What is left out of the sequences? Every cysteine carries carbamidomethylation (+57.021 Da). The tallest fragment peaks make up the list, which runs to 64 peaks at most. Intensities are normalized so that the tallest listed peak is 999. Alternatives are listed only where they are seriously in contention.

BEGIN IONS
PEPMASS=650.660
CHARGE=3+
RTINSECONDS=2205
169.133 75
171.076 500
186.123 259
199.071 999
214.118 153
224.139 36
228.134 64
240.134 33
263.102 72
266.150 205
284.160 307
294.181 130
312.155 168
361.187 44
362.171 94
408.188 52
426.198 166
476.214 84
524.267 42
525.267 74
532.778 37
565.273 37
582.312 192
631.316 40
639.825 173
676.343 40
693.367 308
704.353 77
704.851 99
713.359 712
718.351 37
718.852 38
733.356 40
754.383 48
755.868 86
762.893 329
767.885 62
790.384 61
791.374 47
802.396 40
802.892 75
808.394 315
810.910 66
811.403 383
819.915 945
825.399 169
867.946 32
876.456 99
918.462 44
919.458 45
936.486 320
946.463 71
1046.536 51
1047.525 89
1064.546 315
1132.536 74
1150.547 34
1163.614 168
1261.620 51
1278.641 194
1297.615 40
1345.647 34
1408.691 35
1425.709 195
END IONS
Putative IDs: {"(+26.02)-DGINVFDVQKDNREFK": "90%"}
Modifications: an acetaldehyde adduct on the N-terminus | Calculated monoisotopic mass: 1948.9643 Da | Matched intensity: 88% | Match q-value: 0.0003 | Species: Flavobacterium johnsoniae | Order not fixed by the main ion series: D1-G2, N12-E14, F15-K16
Ion assignments: 171.076 a2; 186.123 internal NV-CO; 199.071 b2; 214.118 internal NV; 228.134 internal IN; 263.102 internal FD; 284.160 a3; 294.181 y2; 312.155 b3; 361.187 internal NVF; 362.171 internal VFD; 408.188 b4-H2O; 426.198 b4; 476.214 internal NVFD; 524.267 y8-NH3(2+); 525.267 b5; 532.778 y8(2+); 582.312 y9(2+); 631.316 y10-NH3(2+); 639.825 y10(2+); 676.343 y5-NH3; 693.367 y5; 704.353 y11-H2O(2+); 704.851 y11-NH3(2+); 713.359 y11(2+); 754.383 y12-NH3(2+); 755.868 b13-NH3(2+); 762.893 y12(2+); 790.384 y6-H2O; 791.374 y6-NH3; 808.394 y6; 810.910 y13-H2O(2+); 811.403 y13-NH3(2+); 819.915 y13(2+); 867.946 y14-NH3(2+); 876.456 y14(2+); 919.458 y7-NH3; 936.486 y7; 1046.536 y8-H2O; 1047.525 y8-NH3; 1064.546 y8; 1163.614 y9; 1261.620 y10-NH3; 1278.641 y10; 1408.691 y11-NH3; 1425.709 y11

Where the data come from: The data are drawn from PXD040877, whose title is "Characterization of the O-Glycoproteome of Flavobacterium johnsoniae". Species: Flavobacterium johnsoniae UW101. Experimental condition: strain: UW101; extract: SDS-PAGE gel bands, trypsin digest. Proteins were subjected to digestion with trypsin. The spectra were recorded on Orbitrap Fusion Lumos.